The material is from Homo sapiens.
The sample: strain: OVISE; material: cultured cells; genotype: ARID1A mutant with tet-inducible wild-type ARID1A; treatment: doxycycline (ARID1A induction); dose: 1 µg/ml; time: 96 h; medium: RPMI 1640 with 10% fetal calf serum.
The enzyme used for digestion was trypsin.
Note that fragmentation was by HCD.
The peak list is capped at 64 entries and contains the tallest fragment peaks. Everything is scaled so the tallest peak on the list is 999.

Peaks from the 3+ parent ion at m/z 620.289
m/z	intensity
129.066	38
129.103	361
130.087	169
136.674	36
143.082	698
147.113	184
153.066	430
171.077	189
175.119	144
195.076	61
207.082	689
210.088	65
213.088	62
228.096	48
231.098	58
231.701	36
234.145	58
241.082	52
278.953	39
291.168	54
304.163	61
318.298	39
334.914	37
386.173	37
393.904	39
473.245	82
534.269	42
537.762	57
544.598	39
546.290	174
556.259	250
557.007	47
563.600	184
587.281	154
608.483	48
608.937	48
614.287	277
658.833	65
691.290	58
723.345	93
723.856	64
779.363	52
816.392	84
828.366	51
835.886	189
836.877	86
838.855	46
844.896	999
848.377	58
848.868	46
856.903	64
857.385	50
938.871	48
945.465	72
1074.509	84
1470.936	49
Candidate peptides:
  (+42.01)-GAGGEENKENERPSAGSK | very high
Calculated mass: 1857.8453 Da | Bond coverage: 11 of 17 | Neutral mass: 1857.845 Da | Stretches of unproven order: G4-E5, N7-K8, N10-R12, P13-A15
Peak assignments:
129.066 int(AG)
129.103 y1-H2O
130.087 y1-NH3
143.082 a2
147.113 y1
153.066 b2-H2O
171.077 b2
210.088 b3-H2O
228.096 b3
234.145 y2
291.168 y3
473.245 y9 2+
537.762 y10 2+
546.290 y6
563.600 y16 3+
587.281 y17 3+
614.287 precursor-H2O 3+
658.833 y12 2+
723.345 y13 2+
779.363 y14-NH3 2+
816.392 y15 2+
835.886 y16-H2O 2+
844.896 y16 2+
848.377 b17-NH3 2+
945.465 y9
1074.509 y10